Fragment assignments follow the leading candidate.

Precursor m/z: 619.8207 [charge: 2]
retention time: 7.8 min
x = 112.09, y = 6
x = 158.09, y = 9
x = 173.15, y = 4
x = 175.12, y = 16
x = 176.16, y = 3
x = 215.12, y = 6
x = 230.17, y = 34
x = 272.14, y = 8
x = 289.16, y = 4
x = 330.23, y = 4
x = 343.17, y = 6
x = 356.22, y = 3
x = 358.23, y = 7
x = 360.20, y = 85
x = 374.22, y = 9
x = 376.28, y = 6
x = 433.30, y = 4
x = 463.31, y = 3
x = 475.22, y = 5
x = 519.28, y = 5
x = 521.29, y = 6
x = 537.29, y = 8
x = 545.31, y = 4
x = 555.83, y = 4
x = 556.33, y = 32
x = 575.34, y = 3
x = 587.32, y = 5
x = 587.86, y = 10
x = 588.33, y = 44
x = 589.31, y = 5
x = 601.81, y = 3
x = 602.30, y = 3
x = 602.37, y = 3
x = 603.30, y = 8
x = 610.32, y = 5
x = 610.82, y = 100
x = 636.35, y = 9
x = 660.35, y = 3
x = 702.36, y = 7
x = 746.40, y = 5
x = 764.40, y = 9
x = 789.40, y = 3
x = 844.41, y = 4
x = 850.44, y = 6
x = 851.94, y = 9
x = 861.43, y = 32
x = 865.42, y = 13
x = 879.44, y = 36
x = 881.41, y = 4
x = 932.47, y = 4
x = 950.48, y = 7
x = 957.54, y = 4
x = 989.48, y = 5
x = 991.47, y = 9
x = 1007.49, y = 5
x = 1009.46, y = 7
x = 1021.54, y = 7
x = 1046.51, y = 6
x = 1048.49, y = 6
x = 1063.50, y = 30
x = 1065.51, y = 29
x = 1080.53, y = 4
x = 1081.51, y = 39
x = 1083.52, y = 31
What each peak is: 112.09 -> Imm-R-NH3 | 158.09 -> y1-NH3 | 175.12 -> y1 | 230.17 -> intact tag | 330.23 -> a2 | 358.23 -> b2 | 521.29 -> b3 | 589.31 -> y4 | 610.82 -> prec-H2O²⁺ | 881.41 -> y6 | 1046.51 -> b7-H2O
Possible peptides:
#1 (+229.16)-GAYEREER: about even

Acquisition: Sample organism: Chlamydomonas reinhardtii. Recorded for this sample: material: extracellular vesicles from culture medium. Protease for the digest: trypsin. Acquisition: HCD on Orbitrap Fusion.